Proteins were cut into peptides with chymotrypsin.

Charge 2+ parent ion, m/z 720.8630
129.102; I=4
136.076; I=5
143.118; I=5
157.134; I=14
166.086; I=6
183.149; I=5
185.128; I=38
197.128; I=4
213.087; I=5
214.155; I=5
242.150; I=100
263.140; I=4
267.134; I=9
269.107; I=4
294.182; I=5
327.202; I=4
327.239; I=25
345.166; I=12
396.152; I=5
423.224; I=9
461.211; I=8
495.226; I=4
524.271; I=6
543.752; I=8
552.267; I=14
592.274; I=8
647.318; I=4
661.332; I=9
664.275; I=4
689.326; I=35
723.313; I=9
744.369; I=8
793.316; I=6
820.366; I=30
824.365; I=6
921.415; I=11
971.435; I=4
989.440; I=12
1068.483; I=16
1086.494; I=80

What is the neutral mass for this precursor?
The expression (m/z − 1.00728) × 2 evaluates to 1439.711 Da.

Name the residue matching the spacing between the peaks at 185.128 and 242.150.
Between the peaks lies a gap of 57.022, matching glycine (G), for which the residue mass is 57.021.

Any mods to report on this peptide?
None to report.

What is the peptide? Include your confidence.
IAGLPPVEEHMTF
P(correct): 0.99

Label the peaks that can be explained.
157.134 a2, 166.086 y1, 185.128 b2, 197.128 int(PV), 214.155 a3, 242.150 b3, 267.134 y2, 269.107 int(HM), 294.182 int(PPV), 396.152 int(EEH), 423.224 int(PPVE), 495.226 y8^2, 543.752 y9^2, 552.267 int(PPVEE), 592.274 int(PVEEH), 664.275 y5, 689.326 int(PPVEEH), 723.313 int(PVEEHM), 793.316 y6, 971.435 y8-H2O, 989.440 y8, 1068.483 y9-H2O, 1086.494 y9

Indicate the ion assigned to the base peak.
You are looking at b3 at m/z 242.150, which corresponds to the first 3 residues (IAG), charge 1+.

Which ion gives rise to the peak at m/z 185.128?
At m/z 185.128 the ion is b2, which denotes the first 2 residues (IA), charge 1+.

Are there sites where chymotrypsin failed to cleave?
None present.